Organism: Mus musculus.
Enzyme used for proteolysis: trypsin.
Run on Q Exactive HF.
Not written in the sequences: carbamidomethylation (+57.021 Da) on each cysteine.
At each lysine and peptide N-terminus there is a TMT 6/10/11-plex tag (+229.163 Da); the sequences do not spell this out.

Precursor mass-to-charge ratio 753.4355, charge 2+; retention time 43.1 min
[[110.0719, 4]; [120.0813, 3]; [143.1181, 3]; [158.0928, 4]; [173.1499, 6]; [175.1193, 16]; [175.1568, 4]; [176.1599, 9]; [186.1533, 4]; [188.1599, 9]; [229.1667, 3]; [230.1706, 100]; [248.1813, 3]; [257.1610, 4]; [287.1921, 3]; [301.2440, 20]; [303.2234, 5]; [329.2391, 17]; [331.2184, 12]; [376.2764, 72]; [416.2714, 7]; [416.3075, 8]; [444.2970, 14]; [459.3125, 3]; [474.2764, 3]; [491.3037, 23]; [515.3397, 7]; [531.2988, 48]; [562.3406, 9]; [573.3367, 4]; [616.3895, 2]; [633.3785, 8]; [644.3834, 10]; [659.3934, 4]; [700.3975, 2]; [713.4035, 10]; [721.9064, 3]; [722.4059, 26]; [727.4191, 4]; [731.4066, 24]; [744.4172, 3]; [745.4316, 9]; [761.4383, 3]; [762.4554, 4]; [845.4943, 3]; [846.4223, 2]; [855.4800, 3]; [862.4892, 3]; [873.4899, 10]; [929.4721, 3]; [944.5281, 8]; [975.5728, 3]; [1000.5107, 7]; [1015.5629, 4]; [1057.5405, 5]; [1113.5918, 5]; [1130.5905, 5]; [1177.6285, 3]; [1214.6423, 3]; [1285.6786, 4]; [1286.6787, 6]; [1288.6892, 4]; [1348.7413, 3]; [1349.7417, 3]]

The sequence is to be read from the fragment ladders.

The neutral mass calculated from the precursor m/z 753.4355 and charge 2+ is 1504.856 Da.

Starting from water plus a proton (19.018), the y series reads from the C-terminus:
y1 376.2764: +357.2586 = K(+229.16)
y2 491.3037: +115.0273 = a mass that would fit D
y3 562.3406: +71.0369 = A
y4 633.3785: +71.0379 = A
y5 761.4383: +128.0598 = Q
y6 862.4892: +101.0509 = T
y7 975.5728: +113.0836 = L/I
y9 1177.6285: +202.0557 = tentatively D + S, order unknown
From: last y ion; to: whole peptide (MH+); difference: 328.24 = V with the terminal +229.16

Beginning at a proton (1.007), read the b ions from the N-terminus:
b1 329.2391: +328.2318 = V with the terminal +229.16
b2 416.2714: +87.0323 = S
b3 531.2988: +115.0274 = D
b4 644.3834: +113.0846 = L/I
b5 745.4316: +101.0482 = T
b6 873.4899: +128.0583 = Q
b7 944.5281: +71.0382 = A
b8 1015.5629: +71.0348 = A
b9 1130.5905: +115.0276 = a mass that would fit D
How far from the last b ion to MH+ minus water? 357.26 = K(+229.16)

Partial sequence: VSDLTQAA{115.0276}K. L = Leu or Ile.

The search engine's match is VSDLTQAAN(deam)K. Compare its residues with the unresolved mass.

115.0276 = N(deam) (calculated 115.027)
Its calculated mass is 1504.850 Da, and the precursor gives 1504.856.

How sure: very high
Identified fragments: whole tag (230.1706); a1 (301.2440); b1 (329.2391); y1 (376.2764); b2 (416.2714); y2-NH3 (474.2764); y2 (491.3037); b3 (531.2988); y3 (562.3406); a4 (616.3895); y4 (633.3785); b4 (644.3834); b5-H2O (727.4191); b5 (745.4316); y5 (761.4383); a6 (845.4943); b6-H2O (855.4800); y6 (862.4892); b6 (873.4899); b7 (944.5281); y7 (975.5728); b8 (1015.5629); b9 (1130.5905); y9 (1177.6285)